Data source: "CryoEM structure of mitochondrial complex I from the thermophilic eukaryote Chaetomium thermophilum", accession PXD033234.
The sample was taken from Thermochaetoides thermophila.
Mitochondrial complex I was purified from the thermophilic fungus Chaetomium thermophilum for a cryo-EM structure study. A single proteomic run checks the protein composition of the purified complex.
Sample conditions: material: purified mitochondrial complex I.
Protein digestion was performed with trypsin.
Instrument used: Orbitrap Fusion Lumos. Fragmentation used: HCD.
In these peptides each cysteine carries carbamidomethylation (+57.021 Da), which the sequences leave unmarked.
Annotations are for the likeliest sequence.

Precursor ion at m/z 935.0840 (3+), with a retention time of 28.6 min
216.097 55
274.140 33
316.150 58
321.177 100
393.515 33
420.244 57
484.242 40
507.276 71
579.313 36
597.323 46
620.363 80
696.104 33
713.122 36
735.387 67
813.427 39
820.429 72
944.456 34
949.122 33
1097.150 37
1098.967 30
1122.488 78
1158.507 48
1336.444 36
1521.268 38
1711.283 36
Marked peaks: y7 at 813.427, y8 +M at 944.456, y21²⁺ at 1122.488, b2 +TN at 216.097, b23²⁺ at 1158.507, int SSV at 274.140
Proposed sequence: TNSSVAPSSSMSNTNGAHEMPEVQNAR - 0.60; alternatively something unlisted - 0.40